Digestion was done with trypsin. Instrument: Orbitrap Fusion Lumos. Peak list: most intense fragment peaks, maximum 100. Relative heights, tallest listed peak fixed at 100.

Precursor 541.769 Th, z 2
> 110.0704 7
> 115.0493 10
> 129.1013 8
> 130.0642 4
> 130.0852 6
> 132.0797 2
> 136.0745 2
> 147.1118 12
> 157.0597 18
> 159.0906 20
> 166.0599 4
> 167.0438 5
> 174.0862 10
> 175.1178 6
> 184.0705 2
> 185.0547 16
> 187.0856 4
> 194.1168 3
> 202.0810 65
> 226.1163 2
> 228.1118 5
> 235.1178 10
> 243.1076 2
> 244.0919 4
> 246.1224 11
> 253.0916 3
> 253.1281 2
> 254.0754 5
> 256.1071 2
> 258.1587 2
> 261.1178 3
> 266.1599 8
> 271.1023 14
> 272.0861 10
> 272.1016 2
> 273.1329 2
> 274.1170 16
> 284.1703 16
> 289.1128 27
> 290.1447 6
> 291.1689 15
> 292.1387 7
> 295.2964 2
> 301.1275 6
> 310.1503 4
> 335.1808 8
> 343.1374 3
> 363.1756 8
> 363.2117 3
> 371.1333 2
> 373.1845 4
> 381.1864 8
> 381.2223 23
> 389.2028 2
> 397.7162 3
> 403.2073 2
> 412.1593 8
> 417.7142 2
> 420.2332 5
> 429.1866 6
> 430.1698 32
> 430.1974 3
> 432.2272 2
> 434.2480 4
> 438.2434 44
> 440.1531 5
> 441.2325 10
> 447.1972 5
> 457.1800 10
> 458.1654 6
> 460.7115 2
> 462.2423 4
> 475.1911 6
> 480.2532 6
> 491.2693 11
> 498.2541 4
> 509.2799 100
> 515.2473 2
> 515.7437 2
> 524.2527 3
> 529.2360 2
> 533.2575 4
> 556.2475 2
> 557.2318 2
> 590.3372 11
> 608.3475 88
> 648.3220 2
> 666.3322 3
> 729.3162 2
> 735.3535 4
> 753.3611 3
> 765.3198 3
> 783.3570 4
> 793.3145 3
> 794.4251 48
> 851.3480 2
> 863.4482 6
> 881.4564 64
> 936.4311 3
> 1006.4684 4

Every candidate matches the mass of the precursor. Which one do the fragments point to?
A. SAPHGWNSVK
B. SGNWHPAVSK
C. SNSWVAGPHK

C fits best. Number of matched b and y ions: 3 for A, 3 for B and 15 for C.

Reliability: 0.99
Peaks accounted for: 509.2799 = y5+; 608.3475 = y6+; 202.0810 = b2+; 881.4564 = y8+; 794.4251 = y7+; 438.2434 = y4+; 289.1128 = b3+; 381.2223 = y3+; 159.0906 = imm W; 274.1170 = int SW; 284.1703 = y2+; 185.0547 = b2-NH3+; 271.1023 = b3-H2O+; 147.1118 = y1+; 246.1224 = int SW-CO; 235.1178 = int PH; 174.0862 = a2+; 457.1800 = b4-H2O+; 441.2325 = y8++; 272.0861 = b3-NH3+; 363.1756 = int AGPH; 266.1599 = y2-H2O+; 129.1013 = y1-H2O+; 292.1387 = int GPH; 110.0704 = imm H; 458.1654 = b4-NH3+; 863.4482 = y8-H2O+; 475.1911 = b4+; 130.0852 = y1-NH3+; 420.2332 = y4-H2O+; 447.1972 = a4+; 533.2575 = precursor-NH3++; 498.2541 = y9++; 373.1845 = int SWV; 363.2117 = y3-H2O+; 397.7162 = y7++; 936.4311 = b9+; 261.1178 = a3+; 432.2272 = y8-H2O++; 556.2475 = b5-H2O+; 184.0705 = b2-H2O+; 389.2028 = y7-NH3++; 557.2318 = b5-NH3+; 226.1163 = int AGP; 256.1071 = int SW-H2O